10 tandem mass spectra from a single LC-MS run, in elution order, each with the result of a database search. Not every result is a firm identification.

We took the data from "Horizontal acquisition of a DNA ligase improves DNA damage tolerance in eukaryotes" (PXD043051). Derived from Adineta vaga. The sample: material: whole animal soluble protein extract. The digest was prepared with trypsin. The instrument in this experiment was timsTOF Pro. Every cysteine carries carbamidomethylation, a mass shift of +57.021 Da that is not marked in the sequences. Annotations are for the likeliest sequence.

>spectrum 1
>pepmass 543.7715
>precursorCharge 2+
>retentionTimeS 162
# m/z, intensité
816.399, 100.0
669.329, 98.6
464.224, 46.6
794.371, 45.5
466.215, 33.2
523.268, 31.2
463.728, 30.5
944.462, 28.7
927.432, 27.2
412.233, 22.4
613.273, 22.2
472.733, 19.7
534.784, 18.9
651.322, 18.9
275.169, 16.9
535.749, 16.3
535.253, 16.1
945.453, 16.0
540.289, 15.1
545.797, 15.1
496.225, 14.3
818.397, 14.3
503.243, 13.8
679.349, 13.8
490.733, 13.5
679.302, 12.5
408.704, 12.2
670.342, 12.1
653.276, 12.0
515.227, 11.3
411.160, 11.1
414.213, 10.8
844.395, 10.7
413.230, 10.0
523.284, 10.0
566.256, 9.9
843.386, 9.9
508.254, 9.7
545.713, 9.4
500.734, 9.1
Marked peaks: no ion series assigned
Likeliest peptide: none found

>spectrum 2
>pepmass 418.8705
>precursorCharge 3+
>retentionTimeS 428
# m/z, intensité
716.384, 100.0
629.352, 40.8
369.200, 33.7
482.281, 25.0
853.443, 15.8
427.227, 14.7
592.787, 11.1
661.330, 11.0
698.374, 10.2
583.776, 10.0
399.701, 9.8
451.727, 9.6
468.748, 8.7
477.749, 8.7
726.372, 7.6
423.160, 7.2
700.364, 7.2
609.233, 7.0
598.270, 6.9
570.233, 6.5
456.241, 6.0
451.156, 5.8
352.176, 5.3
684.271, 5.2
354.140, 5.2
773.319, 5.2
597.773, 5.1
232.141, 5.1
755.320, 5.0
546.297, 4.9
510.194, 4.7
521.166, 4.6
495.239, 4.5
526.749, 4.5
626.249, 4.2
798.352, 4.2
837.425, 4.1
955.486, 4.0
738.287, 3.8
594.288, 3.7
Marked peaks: no ion series assigned
Likeliest peptide: unknown

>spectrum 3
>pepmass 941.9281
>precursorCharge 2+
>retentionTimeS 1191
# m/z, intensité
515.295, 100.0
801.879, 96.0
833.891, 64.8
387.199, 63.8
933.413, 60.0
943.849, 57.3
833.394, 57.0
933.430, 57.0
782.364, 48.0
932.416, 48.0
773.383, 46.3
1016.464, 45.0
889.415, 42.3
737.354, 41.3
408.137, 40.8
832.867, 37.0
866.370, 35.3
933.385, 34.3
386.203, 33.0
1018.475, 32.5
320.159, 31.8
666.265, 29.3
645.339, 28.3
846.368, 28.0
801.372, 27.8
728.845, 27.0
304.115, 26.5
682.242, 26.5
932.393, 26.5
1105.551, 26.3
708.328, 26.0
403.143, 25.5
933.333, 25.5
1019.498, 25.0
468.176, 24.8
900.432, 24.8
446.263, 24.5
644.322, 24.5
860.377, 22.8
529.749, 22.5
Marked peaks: no ion series assigned
Likeliest peptide: not identified

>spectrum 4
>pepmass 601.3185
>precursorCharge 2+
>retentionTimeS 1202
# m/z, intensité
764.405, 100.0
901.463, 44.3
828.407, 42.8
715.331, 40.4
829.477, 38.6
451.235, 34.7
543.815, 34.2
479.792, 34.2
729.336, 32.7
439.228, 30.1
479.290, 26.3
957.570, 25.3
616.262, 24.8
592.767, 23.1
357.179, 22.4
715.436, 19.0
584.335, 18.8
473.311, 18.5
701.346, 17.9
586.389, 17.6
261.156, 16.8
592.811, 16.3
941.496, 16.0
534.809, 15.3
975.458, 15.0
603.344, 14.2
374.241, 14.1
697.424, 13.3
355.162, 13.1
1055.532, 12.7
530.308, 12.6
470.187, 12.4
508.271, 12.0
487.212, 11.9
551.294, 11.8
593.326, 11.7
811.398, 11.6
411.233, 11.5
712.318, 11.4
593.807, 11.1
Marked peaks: no ion series assigned
Likeliest peptide: none found

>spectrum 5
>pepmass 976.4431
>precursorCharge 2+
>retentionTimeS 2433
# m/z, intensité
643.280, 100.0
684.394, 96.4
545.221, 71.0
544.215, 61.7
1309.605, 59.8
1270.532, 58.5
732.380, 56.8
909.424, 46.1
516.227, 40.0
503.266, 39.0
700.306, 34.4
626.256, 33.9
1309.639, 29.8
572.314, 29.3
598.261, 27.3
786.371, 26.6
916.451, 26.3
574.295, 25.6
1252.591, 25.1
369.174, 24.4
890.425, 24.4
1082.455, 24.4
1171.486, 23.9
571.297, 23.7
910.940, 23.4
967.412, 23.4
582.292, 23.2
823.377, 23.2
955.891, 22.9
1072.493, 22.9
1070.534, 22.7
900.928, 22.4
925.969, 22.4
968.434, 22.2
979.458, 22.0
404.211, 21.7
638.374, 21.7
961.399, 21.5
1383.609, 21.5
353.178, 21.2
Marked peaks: y3 +EQK = 404.211 | y6 +QSI = 732.380 | y10 = 1252.591 | y11 +G = 1309.605 | b4 = 544.215 | b5 +V = 643.280 | b6 +G = 700.306 | y9-NH3 = 1072.493 | b5-NH3 = 626.256
Likeliest peptide: NDQWVGYDNQQSIEQK
ID confidence: 85%
Modifications: none

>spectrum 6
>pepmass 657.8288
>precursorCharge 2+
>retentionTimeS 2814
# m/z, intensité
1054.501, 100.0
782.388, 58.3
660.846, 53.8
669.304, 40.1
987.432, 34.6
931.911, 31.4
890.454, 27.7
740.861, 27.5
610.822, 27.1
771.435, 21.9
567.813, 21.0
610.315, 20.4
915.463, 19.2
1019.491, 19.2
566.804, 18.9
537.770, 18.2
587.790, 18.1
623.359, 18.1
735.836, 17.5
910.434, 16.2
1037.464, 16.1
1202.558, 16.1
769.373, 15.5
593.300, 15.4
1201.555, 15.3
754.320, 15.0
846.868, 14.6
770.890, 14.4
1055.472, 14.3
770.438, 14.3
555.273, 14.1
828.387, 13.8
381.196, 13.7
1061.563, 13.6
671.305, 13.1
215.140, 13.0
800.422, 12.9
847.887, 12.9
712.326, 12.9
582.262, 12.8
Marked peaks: y5 = 669.304 | y6 +L = 782.388 | y9 +GSQ = 1054.501 | b9-H2O = 1019.491
Likeliest peptide: IFGSQLNYNMK
ID confidence: 95%
Modifications: none

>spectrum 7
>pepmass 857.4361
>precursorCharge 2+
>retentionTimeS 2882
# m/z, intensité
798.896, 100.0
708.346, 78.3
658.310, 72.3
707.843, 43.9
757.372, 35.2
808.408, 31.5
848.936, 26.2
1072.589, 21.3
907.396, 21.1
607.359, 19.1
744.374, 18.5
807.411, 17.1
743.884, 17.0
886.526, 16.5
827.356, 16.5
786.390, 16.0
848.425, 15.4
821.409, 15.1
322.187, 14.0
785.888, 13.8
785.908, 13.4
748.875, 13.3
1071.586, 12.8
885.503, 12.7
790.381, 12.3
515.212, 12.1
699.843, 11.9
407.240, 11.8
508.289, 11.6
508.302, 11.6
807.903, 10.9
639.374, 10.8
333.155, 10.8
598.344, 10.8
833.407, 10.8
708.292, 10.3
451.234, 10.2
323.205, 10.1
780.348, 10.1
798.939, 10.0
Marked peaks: no ion series assigned
Likeliest peptide: none found

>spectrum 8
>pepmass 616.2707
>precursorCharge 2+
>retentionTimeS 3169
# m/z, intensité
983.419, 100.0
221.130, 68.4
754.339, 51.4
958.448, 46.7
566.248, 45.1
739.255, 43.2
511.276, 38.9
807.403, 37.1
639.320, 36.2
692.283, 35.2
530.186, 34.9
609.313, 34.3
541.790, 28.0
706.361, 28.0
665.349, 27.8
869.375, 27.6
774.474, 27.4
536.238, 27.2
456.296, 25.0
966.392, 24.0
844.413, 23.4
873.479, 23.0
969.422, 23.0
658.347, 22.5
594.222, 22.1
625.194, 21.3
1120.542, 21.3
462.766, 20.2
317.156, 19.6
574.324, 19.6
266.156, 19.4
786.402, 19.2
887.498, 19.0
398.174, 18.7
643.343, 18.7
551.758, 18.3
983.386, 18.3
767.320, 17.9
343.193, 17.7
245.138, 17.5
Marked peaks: no ion series assigned
Likeliest peptide: unassigned

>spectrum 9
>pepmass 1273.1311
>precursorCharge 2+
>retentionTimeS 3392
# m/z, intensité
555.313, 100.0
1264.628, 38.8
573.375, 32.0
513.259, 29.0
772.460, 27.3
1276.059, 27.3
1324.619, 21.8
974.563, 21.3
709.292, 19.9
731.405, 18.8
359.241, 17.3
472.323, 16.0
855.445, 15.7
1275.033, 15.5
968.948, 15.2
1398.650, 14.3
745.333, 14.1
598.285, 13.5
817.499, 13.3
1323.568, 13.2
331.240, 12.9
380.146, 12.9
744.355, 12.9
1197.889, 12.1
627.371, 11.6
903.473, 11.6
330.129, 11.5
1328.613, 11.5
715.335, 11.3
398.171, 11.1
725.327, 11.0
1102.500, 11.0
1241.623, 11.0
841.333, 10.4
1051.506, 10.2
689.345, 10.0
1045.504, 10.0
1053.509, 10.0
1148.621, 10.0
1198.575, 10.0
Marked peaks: no ion series assigned
Likeliest peptide: no reliable match
A peptide near this m/z would explain some peaks: LVQDVANNTNEEAGDGTTAATILAR/2 at m/z 1272.63, with y3 = 359.241 | y4 = 472.323 | b5 = 555.313 | y5 = 573.375 | y10 = 974.563 | b11 = 1198.575 | b13 = 1398.650

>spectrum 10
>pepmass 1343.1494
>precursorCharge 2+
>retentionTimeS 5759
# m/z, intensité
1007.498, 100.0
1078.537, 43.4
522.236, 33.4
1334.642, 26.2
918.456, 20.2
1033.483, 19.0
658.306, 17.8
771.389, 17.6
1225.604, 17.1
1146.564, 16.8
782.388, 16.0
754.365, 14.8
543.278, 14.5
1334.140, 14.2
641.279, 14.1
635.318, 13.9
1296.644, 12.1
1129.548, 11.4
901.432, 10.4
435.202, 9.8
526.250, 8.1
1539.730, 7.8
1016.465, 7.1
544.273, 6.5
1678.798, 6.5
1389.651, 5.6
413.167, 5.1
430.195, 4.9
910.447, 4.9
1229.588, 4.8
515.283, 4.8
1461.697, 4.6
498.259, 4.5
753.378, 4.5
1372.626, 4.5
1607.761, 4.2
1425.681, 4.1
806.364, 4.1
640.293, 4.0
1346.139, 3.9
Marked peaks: no ion series assigned
Likeliest peptide: unassigned